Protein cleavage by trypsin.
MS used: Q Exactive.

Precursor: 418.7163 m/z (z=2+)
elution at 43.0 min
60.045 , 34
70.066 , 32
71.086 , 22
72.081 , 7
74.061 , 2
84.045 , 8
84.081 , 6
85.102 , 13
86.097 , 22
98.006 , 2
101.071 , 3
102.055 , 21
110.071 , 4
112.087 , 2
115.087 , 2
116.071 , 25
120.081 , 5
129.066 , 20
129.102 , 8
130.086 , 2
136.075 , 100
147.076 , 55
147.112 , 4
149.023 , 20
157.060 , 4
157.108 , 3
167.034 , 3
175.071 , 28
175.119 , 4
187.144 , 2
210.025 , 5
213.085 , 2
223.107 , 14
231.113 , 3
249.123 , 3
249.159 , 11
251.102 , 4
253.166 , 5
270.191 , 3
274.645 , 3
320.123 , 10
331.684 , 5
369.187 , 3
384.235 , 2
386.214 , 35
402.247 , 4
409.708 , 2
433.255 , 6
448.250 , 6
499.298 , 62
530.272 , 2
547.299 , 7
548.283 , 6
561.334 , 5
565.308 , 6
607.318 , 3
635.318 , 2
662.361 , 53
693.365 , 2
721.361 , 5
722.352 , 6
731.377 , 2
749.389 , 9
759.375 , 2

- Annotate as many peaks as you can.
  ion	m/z
a1	60.045
immonium P	70.066
immonium L/I	86.097
immonium R-NH3	112.087
y1	116.071
immonium Y	136.075
a2	147.076
b2-H2O	157.060
b2	175.071
y2-NH3	213.085
SY-CO internal	223.107
SY internal	251.102
IR internal	270.191
b3-H2O	320.123
y5^2+	331.684
y3-NH3	369.187
IRN internal	384.235
y3	386.214
p-H2O^2+	409.708
YIR internal	433.255
y4	499.298
YIRN internal	547.299
b5	607.318
y5	662.361
a6	693.365
b6	721.361
y6-H2O	731.377
y6	749.389

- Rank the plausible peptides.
  SSYIRNP
Match confidence: 0.99

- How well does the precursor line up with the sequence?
  From the calculated m/z, 418.7167, an error of -0.9 ppm follows.

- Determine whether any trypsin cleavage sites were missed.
  No cut occurred after R5, so the count is 1.

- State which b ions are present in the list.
  b2, b5 and b6.